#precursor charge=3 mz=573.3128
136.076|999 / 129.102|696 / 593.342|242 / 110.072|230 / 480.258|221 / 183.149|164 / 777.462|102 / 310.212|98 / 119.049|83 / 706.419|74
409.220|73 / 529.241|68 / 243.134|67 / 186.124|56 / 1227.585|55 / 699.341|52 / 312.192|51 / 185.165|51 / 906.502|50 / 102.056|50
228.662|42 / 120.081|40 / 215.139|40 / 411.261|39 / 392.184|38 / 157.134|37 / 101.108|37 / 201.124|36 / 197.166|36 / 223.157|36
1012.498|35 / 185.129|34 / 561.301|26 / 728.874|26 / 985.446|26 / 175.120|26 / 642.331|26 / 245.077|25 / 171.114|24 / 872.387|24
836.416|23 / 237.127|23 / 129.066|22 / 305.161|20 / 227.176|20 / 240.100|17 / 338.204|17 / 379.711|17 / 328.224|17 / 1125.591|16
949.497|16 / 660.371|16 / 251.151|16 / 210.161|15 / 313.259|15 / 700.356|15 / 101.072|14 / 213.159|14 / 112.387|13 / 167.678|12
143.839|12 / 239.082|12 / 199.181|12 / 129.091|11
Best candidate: GKQGAEQIEAILASFR, probability 99%
Calculated mass: 1716.9159 Da
Explained intensity: 25%
From protein: Phosphoglucomutase (pgcA, P18159)
Location: 465-480
Neutral mass: 1716.917 Da
Matched peaks: 593.342 y5 | 480.258 y4 | 777.462 y7 | 706.419 y6 | 409.220 y3 | 186.124 b2 | 699.341 b7 | 906.502 y8 | 102.056 immonium E | 120.081 immonium F | 101.108 immonium K | 1012.498 b10 | 175.120 y1 | 305.161 y2-NH3 | 1125.591 b11 | 101.072 immonium Q

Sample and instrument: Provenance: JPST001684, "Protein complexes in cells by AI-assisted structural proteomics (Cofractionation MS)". Taxon: Bacillus subtilis subsp. subtilis str. 168. Experimental condition: strain: 168. Protein digestion was performed with trypsin. Acquisition instrument: Q Exactive.